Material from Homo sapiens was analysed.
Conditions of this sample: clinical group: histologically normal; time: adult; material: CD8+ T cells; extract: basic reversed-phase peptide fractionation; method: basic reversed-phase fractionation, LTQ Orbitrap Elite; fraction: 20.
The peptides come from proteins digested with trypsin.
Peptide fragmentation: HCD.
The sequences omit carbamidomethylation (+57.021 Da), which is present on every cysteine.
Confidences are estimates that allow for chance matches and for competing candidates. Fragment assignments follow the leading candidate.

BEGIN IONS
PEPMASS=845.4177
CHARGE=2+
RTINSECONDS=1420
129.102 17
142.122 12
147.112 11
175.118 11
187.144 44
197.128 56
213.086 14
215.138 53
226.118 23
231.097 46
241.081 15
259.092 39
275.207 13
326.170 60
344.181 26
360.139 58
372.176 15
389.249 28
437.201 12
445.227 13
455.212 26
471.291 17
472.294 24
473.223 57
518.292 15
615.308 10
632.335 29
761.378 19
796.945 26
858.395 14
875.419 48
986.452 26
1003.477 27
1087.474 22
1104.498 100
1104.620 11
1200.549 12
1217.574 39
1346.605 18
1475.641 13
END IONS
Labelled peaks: 147.112 (y1), 275.207 (y2), 389.249 (y3), 518.292 (y4), 632.335 (y5), 761.378 (y6), 875.419 (y7), 1003.477 (y8), 215.138 (b2), 344.181 (b3), 473.223 (b4), 129.102 (y1-H2O), 615.308 (y5-NH3), 858.395 (y7-NH3), 986.452 (y8-NH3), 197.128 (b2-H2O), 326.170 (b3-H2O), 455.212 (b4-H2O), 187.144 (a2), 445.227 (a4), 213.086 (TE-H2O internal), 231.097 (TE internal), 241.081 (EE-H2O internal), 259.092 (EE internal), 360.139 (TEE internal), 372.176 (EEL internal)
Rank 1: LTEELTQNENENKK
P(correct): 0.99
Mods: none | Formula: C69H116N20O29 | Share of listed intensity explained: 70% | Bonds covered: 11 of 13 | Protein: Centrosomal protein of 128 kDa (CEP128, Q6ZU80) | Position in protein: 764-777 | Organism: Homo sapiens | Precursor neutral mass: 1688.821 Da